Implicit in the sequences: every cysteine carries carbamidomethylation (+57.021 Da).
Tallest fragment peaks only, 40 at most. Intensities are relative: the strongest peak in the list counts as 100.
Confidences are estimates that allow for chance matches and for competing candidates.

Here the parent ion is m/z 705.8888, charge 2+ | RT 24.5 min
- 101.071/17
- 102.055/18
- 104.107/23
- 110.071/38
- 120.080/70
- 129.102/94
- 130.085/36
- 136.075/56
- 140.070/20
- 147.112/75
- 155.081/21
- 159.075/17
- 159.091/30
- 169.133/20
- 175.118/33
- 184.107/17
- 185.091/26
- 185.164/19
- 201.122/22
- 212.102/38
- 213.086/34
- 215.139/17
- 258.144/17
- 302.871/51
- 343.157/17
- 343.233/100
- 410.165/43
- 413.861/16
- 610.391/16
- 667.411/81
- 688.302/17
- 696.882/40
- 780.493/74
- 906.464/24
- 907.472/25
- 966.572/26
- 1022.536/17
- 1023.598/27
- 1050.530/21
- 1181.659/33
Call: QTGTGWIGGPLPVK
ID confidence: 99%
Molecular formula: C65H103N17O18 | Precursor error: -2.6 ppm | Matched intensity: 56% | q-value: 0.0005 | Protein's organism: Mus musculus
Fragment assignments:
- 101.071/17 <a1>
- 102.055/18 <?>
- 104.107/23 <?>
- 110.071/38 <?>
- 120.080/70 <?>
- 129.102/94 <y1-H2O>
- 130.085/36 <y1-NH3>
- 136.075/56 <?>
- 140.070/20 <?>
- 147.112/75 <y1>
- 155.081/21 <int(GP)>
- 159.075/17 <int(TG)>
- 159.091/30 <W immonium>
- 169.133/20 <?>
- 175.118/33 <?>
- 184.107/17 <?>
- 185.091/26 <?>
- 185.164/19 <?>
- 201.122/22 <?>
- 212.102/38 <b2-H2O>
- 213.086/34 <b2-NH3>
- 215.139/17 <?>
- 258.144/17 <?>
- 302.871/51 <?>
- 343.157/17 <?>
- 343.233/100 <y3>
- 410.165/43 <?>
- 413.861/16 <?>
- 610.391/16 <y6>
- 667.411/81 <y7>
- 688.302/17 <?>
- 696.882/40 <precursor-H2O(2+)>
- 780.493/74 <y8>
- 906.464/24 <?>
- 907.472/25 <?>
- 966.572/26 <y9>
- 1022.536/17 <?>
- 1023.598/27 <y10>
- 1050.530/21 <b11-H2O>
- 1181.659/33 <y12>

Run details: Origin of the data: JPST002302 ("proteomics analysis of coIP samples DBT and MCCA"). The sample is from Mus musculus. The sample: treatment: anti-DBT antibody pull-down. Proteins were digested with trypsin. Fragmentation: HCD; instrument: Q Exactive.